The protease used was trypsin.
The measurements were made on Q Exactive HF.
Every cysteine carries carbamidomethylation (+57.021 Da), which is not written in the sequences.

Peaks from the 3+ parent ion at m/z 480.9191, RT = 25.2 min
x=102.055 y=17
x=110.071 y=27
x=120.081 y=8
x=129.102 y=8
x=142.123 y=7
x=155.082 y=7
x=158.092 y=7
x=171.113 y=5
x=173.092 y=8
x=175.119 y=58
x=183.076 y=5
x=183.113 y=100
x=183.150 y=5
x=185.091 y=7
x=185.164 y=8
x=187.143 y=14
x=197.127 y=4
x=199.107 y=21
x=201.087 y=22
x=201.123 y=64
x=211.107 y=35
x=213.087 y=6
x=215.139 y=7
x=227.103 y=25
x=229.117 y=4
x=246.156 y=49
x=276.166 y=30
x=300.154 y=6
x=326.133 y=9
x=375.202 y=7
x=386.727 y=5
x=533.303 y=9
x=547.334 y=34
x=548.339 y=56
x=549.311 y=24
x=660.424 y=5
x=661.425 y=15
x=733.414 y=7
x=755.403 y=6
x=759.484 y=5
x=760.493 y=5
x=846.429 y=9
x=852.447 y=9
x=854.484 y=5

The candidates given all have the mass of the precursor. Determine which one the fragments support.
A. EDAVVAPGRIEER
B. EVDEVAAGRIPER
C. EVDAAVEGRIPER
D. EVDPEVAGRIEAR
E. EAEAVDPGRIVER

Answer: D

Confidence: 99%
Peak annotations:
- a1, 102.055
- y1-17, 158.092
- y1, 175.119
- a2, 201.123
- b2-18, 211.107
- b2, 229.117
- y2, 246.156
- internal-EVA, 300.154
- b3-18, 326.133
- y3, 375.202
- y7^2, 386.727
- y10^2, 549.311
- y7-17, 755.403
- y8-17, 854.484